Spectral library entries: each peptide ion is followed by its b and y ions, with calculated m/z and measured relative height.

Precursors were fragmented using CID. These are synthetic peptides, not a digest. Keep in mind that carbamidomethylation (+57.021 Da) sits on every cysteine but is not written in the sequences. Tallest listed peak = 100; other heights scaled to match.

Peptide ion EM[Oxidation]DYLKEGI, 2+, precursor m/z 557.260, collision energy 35
```text
446.261, 100 [y(4)+]
837.435, 20 [y(7)+]
722.408, 10 [y(6)+]
318.166, 8 [y(3)+]
668.260, 6 [b(5)+]
492.739, 5 [y(8)++]
189.123, 4 [y(2)+]
491.713, 4 [b(8)++]
277.085, 2 [b(2)+]
796.355, 2 [b(6)+]
925.397, 2 [b(7)+]
982.419, 2 [b(8)+]
392.112, 1 [b(3)+]
```

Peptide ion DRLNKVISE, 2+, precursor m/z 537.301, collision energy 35
```text
479.788, 100 [y(8)++]
839.510, 67 [b(7)+]
726.426, 54 [b(6)+]
420.259, 45 [b(7)++]
235.092, 39 [y(2)+]
627.357, 36 [b(5)+]
499.262, 32 [b(4)+]
463.775, 28 [b(8)++]
348.177, 22 [y(3)+]
363.716, 12 [b(6)++]
447.245, 12 [y(4)+]
385.219, 7 [b(3)+]
689.383, 7 [y(6)+]
575.340, 5 [y(5)+]
272.135, 4 [b(2)+]
314.182, 3 [b(5)++]
802.467, 3 [y(7)+]
345.195, 2 [y(6)++]
926.542, 2 [b(8)+]
```

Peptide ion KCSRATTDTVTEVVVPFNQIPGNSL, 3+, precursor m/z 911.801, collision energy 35
```text
824.422, 100 [b(15)++]
1124.076, 92 [b(20)++]
1086.558, 38 [y(10)+]
774.888, 36 [b(14)++]
487.251, 21 [y(5)+]
725.354, 12 [b(13)++]
1185.626, 11 [y(11)+]
675.820, 4 [b(12)++]
1067.533, 4 [b(19)++]
600.335, 3 [y(6)+]
1003.504, 3 [b(18)++]
1172.602, 3 [b(21)++]
1284.695, 3 [y(12)+]
1301.650, 3 [b(24)++]
560.774, 2 [b(10)++]
611.298, 2 [b(11)++]
728.394, 2 [y(7)+]
842.437, 2 [y(8)+]
872.949, 2 [b(16)++]
946.483, 2 [b(17)++]
989.505, 2 [y(9)+]
1179.619, 2 [y(22)++]
1223.135, 2 [y(23)++]
1303.150, 2 [y(24)++]
704.351, 1 [b(6)+]
1120.542, 1 [b(10)+]
1258.134, 1 [b(23)++]
1383.763, 1 [y(13)+]
```

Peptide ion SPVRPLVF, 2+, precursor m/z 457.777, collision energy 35
```text
749.467, 100 [b(7)+]
375.237, 87 [b(7)++]
166.086, 48 [y(1)+]
440.262, 35 [b(4)+]
650.398, 20 [b(6)+]
475.292, 16 [y(4)+]
414.261, 12 [y(7)++]
730.461, 12 [y(6)+]
265.155, 11 [y(2)+]
631.393, 9 [y(5)+]
325.703, 5 [b(6)++]
185.092, 4 [b(2)+]
284.160, 3 [b(3)+]
365.734, 2 [y(6)++]
```

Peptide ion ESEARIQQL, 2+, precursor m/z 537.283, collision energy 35
```text
471.736, 100 [b(8)++]
814.405, 46 [b(7)+]
260.160, 39 [y(2)+]
472.762, 28 [y(8)++]
501.303, 16 [y(4)+]
388.219, 15 [y(3)+]
686.347, 15 [b(6)+]
657.404, 10 [y(5)+]
728.441, 10 [y(6)+]
573.263, 8 [b(5)+]
429.246, 5 [y(7)++]
857.484, 5 [y(7)+]
942.464, 5 [b(8)+]
217.082, 3 [b(2)+]
343.677, 3 [b(6)++]
407.706, 3 [b(7)++]
944.516, 3 [y(8)+]
```

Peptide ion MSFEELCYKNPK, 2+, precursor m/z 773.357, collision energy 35
```text
809.397, 100 [y(6)+]
922.482, 91 [y(7)+]
664.321, 84 [y(10)++]
1051.524, 74 [y(8)+]
1302.549, 62 [b(10)+]
358.208, 57 [y(3)+]
707.837, 57 [y(11)++]
649.367, 49 [y(5)+]
244.166, 27 [y(2)+]
1180.567, 27 [y(9)+]
486.303, 21 [y(4)+]
1188.506, 21 [b(9)+]
590.787, 17 [y(9)++]
1060.411, 17 [b(8)+]
624.233, 15 [b(5)+]
737.317, 13 [b(6)+]
1327.635, 13 [y(10)+]
897.348, 12 [b(7)+]
495.191, 10 [b(4)+]
526.266, 8 [y(8)++]
366.148, 7 [b(3)+]
1414.667, 6 [y(11)+]
700.305, 5 [b(11)++]
461.744, 4 [y(7)++]
651.778, 2 [b(10)++]
1399.602, 1 [b(11)+]
```